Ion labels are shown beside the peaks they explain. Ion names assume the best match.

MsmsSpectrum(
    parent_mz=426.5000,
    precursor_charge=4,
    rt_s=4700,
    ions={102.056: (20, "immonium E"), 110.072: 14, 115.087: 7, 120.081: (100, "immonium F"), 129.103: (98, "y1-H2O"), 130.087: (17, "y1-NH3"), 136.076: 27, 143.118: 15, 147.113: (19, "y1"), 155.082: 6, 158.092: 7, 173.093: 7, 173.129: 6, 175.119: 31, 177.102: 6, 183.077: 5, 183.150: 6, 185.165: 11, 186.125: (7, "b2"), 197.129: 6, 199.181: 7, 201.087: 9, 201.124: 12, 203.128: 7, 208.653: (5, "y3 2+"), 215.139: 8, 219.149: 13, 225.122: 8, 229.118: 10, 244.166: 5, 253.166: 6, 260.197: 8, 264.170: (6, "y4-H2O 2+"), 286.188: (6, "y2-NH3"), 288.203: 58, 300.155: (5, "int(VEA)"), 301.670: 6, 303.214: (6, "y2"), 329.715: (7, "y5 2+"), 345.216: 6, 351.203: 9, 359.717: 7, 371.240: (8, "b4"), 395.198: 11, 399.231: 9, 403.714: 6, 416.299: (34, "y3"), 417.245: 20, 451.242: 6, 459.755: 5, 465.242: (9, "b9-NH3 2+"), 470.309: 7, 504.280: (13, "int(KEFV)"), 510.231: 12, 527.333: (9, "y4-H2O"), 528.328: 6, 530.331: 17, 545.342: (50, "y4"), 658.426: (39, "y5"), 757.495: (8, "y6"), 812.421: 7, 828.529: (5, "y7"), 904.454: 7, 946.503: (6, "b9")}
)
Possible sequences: {"KGGKEFVEAVLELRK": 0.99}
Chemical formula: C77H131N21O22 | Precursor mass error: -4.0 ppm | Share of listed intensity explained: 52% | Bonds covered: 9 of 14 | From protein: Core histone macro-H2A.1 (MACROH2A1, O75367) | Taxon: Homo sapiens | Observed mass: 1701.971 Da | Order not shown by the fragments: K1-G2, G3-K4, E5-E8

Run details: Sample source (organism): Homo sapiens. Experimental condition: material: peripheral blood mononuclear cells; treatment: untreated control; extract: nuclear proteins; method: Q Exactive LC-MS/MS. Digestion of the proteins employed trypsin. The fragmentation method was HCD.